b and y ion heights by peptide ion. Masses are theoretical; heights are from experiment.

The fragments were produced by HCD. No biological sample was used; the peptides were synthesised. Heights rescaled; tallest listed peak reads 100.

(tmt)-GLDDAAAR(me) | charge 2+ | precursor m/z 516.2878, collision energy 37
mz 189.135 abund 79 = y1
mz 260.172 abund 3 = y2
mz 287.192 abund 7 = b1
mz 331.209 abund 3 = y3
mz 400.276 abund 6 = b2
mz 402.246 abund 56 = y4
mz 515.303 abund 30 = b3
mz 517.273 abund 100 = y5
mz 630.330 abund 59 = b4
mz 632.300 abund 6 = y6
mz 701.367 abund 30 = b5
mz 745.384 abund 6 = y7
mz 772.404 abund 38 = b6
mz 843.441 abund 17 = b7

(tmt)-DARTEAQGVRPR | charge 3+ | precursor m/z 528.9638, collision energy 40
mz 175.119 abund 39 = y1
mz 272.172 abund 44 = y2
mz 286.671 abund 33 = b3^2
mz 337.195 abund 8 = b4^2
mz 345.197 abund 100 = b1
mz 392.233 abund 28 = y7^2
mz 401.716 abund 29 = b5^2
mz 416.234 abund 13 = b2
mz 437.235 abund 9 = b6^2
mz 501.264 abund 16 = b7^2
mz 507.278 abund 9 = y9^2
mz 529.775 abund 34 = b8^2
mz 579.309 abund 24 = b9^2
mz 584.363 abund 9 = y5
mz 620.847 abund 61 = y11^2
mz 657.360 abund 22 = b10^2
mz 705.886 abund 23 = b11^2
mz 712.421 abund 6 = y6
mz 783.458 abund 10 = y7
mz 802.426 abund 5 = b5
mz 1013.549 abund 6 = y9
mz 1058.543 abund 6 = b8
mz 1157.611 abund 6 = b9

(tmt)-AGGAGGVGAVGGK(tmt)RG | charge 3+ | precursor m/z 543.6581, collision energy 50
mz 232.140 abund 9 = y2
mz 301.207 abund 29 = b1
mz 323.714 abund 2 = y4^2
mz 352.224 abund 4 = y5^2
mz 358.229 abund 13 = b2
mz 401.758 abund 3 = y6^2
mz 415.250 abund 36 = b3
mz 437.277 abund 3 = y7^2
mz 465.788 abund 6 = y8^2
mz 486.287 abund 28 = b4
mz 515.322 abund 5 = y9^2
mz 543.309 abund 37 = b5
mz 543.833 abund 3 = y10^2
mz 572.343 abund 20 = y11^2
mz 589.398 abund 1 = y3
mz 600.330 abund 100 = b6
mz 607.862 abund 2 = y12^2
mz 636.373 abund 3 = y13^2
mz 646.420 abund 3 = y4
mz 664.883 abund 5 = y14^2
mz 699.399 abund 15 = b7
mz 703.441 abund 12 = y5
mz 756.420 abund 33 = b8
mz 777.467 abund 1 = b14^2
mz 802.510 abund 7 = y6
mz 827.457 abund 11 = b9
mz 873.547 abund 6 = y7
mz 926.526 abund 2 = b10
mz 930.568 abund 18 = y8
mz 983.547 abund 1 = b11
mz 1029.637 abund 3 = y9
mz 1040.569 abund 2 = b12
mz 1086.658 abund 4 = y10
mz 1143.680 abund 6 = y11
mz 1214.717 abund 2 = y12
mz 1271.738 abund 2 = y13
mz 1328.760 abund 2 = y14